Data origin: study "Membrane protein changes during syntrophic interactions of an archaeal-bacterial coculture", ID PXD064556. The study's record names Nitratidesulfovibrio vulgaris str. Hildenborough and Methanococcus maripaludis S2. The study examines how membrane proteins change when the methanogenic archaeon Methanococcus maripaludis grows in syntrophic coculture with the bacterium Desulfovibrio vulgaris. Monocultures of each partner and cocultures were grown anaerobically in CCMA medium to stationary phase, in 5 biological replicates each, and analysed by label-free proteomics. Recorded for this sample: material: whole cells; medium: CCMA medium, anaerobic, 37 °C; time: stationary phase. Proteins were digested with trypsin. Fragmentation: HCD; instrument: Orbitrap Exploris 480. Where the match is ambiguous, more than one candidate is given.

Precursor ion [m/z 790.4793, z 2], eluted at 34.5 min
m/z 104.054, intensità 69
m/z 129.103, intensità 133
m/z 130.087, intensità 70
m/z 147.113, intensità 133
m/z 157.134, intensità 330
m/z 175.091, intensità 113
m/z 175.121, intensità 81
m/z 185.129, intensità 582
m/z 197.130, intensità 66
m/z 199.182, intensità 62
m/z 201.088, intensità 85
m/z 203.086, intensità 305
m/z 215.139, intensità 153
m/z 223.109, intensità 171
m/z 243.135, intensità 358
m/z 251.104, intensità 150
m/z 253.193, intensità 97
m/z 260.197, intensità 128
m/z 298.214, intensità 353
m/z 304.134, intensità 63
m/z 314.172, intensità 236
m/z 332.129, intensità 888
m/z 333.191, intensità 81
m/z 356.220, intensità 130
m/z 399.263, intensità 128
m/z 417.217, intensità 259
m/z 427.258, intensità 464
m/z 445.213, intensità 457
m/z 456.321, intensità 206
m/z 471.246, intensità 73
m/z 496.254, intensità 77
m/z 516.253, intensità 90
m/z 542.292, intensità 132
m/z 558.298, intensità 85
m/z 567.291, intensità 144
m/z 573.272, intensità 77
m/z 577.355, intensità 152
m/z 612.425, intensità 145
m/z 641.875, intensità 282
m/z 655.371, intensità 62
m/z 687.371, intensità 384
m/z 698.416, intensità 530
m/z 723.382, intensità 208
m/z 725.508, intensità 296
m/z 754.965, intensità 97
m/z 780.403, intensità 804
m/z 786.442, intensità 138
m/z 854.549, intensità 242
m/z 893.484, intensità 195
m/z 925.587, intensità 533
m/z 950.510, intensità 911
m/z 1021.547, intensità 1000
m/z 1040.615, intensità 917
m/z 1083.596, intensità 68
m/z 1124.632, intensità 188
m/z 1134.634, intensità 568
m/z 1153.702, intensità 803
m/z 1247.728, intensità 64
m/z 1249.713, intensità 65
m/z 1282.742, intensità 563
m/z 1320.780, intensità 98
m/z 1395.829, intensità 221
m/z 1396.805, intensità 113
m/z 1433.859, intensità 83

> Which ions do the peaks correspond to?
129.103  y1-H2O
130.087  y1-NH3
147.113  y1
157.134  a2
185.129  b2
197.130  int(PV)
201.088  int(AE)
215.139  int(LE-CO)
243.135  int(LE)
260.197  y2
298.214  b3
314.172  int(AEL)
356.220  int(LLE)
399.263  a4
427.258  b4
456.321  y4
471.246  int(LELD)
577.355  y10 2+
612.425  y5
641.875  y11 2+
655.371  b6
698.416  y12 2+
725.508  y6
754.965  y13 2+
854.549  y7
925.587  y8
1040.615  y9
1124.632  b10
1153.702  y10
1282.742  y11
1395.829  y12
1433.859  b13

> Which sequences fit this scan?
1) ALLELDAELRPVLK | 99%
Likely interfering peptide: MAEIIAGLGGVAYSAR, charge 2, m/z 789.92; its peaks: y1 175.121, b2 203.086, b3 332.129, y3 333.191, b4 445.213, y4 496.254, b5 558.298, y5 567.291, y7 723.382, y8 780.403, y9 893.484, y10 950.510, y11 1021.547, b12 1083.596, y12 1134.634